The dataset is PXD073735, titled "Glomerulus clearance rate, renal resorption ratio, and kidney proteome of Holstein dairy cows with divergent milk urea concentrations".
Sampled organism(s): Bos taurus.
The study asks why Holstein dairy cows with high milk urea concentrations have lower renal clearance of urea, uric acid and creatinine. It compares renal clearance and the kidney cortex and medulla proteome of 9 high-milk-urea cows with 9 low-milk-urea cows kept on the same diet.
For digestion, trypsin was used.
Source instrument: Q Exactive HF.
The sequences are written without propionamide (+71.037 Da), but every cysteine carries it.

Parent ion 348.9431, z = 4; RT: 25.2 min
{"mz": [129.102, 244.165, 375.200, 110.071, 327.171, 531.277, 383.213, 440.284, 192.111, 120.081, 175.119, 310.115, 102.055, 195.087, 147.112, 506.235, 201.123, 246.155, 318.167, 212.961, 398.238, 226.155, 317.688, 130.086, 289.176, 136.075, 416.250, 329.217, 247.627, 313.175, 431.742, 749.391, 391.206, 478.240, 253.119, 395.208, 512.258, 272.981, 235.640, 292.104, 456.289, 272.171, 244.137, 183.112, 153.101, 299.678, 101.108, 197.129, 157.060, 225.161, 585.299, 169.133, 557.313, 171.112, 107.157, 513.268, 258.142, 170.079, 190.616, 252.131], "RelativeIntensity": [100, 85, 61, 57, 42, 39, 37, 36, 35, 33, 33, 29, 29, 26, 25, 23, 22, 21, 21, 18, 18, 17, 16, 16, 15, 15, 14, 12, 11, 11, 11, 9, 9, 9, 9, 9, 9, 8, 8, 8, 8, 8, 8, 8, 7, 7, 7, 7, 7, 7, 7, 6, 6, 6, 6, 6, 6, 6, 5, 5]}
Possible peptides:
1. KISSDLDGHPVPK [99%]
PTMs: none
Molecular formula: C61H101N17O20
Monoisotopic mass: 1391.7409 Da
Matched intensity: 52%
Bond coverage: 9 of 12
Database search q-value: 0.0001
Organism: Bos taurus
Measured neutral mass: 1391.743 Da
Residues the ladder does not order: K1-S3, P10-V11
Annotation: 147.11: y1+ | 244.17: y2+ | 440.28: y4+ | 289.18: y5++ | 317.69: y6++ | 749.39: y7+ | 375.20: y7++ | 431.74: y8++ | 329.22: b3+ | 416.25: b4+ | 531.28: b5+ | 129.10: y1-H2O+ | 130.09: y1-NH3+ | 226.16: y2-H2O+ | 225.16: b2-NH3+ | 398.24: b4-H2O+ | 513.27: b5-H2O+ | 101.11: a1+ | 310.12: int(DGH) | 391.21: int(GHPV) | 110.07: imm H